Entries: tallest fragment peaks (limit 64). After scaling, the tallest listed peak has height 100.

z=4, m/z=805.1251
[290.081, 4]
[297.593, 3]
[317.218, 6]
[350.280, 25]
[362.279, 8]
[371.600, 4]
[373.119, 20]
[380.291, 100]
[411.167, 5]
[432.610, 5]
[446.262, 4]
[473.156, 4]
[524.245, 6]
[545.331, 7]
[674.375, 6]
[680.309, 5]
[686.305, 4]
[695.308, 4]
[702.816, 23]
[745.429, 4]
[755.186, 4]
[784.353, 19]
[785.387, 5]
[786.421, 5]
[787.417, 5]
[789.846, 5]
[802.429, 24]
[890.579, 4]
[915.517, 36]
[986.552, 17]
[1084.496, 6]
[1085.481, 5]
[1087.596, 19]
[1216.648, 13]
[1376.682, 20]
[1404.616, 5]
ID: SSPSFSSLHYQDAGNYVC[+57.0215]ETALQEVEGLK isolated at M+1 (prob. 0.90)
Modified residues: carbamidomethylation on C18
Molecular formula: C139H210N36O50S
Theoretical neutral mass: 3215.4717 Da
Explained intensity: 37%
Bonds covered: 11 of 28
Precursor neutral mass: 3216.471 Da (M+1 peak)
Fragment assignments:
317.22  y3
446.26  y4
545.33  y5
674.38  y6
695.31  b13-H2O^2
789.85  b15^2
802.43  y7
915.52  y8
986.55  y9
1087.60  y10
1216.65  y11
1376.68  y12

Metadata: Biological source: Homo sapiens. Recorded for this sample: strain: U2OS; treatment: hydroxyurea; time: 24 h; extract: His10-SUMO-2 conjugate purification (denaturing). Peptides were generated by digestion with trypsin. Fragmentation technique: HCD.